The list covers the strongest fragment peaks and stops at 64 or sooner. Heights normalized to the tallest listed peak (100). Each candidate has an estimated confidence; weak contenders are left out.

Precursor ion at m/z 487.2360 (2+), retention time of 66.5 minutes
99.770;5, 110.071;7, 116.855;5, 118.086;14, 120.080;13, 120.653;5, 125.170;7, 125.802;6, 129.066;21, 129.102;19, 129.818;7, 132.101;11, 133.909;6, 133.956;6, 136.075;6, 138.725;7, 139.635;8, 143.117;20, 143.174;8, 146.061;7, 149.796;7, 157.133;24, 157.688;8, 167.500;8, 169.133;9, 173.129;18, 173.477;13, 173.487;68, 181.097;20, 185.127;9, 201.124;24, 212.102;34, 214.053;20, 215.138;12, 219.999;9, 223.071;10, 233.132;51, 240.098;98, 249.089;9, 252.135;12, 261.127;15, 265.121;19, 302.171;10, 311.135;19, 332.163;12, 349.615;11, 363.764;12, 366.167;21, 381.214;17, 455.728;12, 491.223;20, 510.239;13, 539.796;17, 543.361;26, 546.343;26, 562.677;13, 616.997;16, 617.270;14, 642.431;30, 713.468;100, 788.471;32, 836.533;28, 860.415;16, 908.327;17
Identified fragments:
y1 +V	118.09
y2 +M(ox)	265.12
y3 +T	366.17
b2 +(pyro)-QQ	240.10
b3 +A	311.14
y2-CH4SO	201.12
y3-CH4SO	302.17
b2-NH3	223.07
b5-H2O	491.22
a2	212.10
ID: (pyro)-QQAPTVTM(ox)V
Confidence: very high
Modified residues: cyclisation to pyroglutamate on the N-terminus and oxidation on M8
Elemental formula: C41H68N10O15S
Mass error: -1.2 ppm
Species: Homo sapiens
Measured neutral mass: 972.457 Da

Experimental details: The origin of the sample is Homo sapiens. Sample conditions: run type: fraction series; strain: SK-N-MC expressing HLA-A*02:01; material: cells; health: Ewing sarcoma; treatment: untreated; extract: HLA class I peptides (bb7.2 immunoprecipitation); fraction: 5. No protease step here; the peptides were measured undigested. Acquisition was done on Orbitrap Fusion.